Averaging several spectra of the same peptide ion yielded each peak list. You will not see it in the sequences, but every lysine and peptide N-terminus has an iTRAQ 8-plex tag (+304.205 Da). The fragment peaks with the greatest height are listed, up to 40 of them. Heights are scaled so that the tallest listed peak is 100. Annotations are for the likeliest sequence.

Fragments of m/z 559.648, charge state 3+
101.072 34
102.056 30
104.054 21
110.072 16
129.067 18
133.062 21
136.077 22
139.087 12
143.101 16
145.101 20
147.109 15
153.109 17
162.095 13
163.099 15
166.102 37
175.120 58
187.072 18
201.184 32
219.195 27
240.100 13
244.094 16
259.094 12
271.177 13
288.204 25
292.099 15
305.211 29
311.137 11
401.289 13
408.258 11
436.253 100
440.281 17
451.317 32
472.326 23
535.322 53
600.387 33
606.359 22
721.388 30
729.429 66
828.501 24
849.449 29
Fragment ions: {"y1 +R": 175.120, "y2 +L": 288.204, "y3 +I": 401.289, "y4 +A": 472.326, "y5 +Q": 600.387, "y6 +E": 729.429, "y7 +V": 828.501, "b1 +M": 436.253, "b2 +V": 535.322, "b3 +A": 606.359, "b4 +D": 721.388, "b5 +Q": 849.449, "y2-NH3": 271.177, "a1": 408.258, "internal AD": 187.072, "internal DQ": 244.094, "imm(Q)": 101.072, "imm(E)": 102.056, "imm(M)": 104.054, "whole tag": 305.211}
Call: MVADQVEQAILR, confident
Molecular formula: C65[13C]7H125N20[15N]O22S | Cleavages seen: 11 of 11 | Protein's organism: Escherichia coli

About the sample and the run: In terms of species, the sample is from Escherichia coli. MS/MS fragmentation: HCD.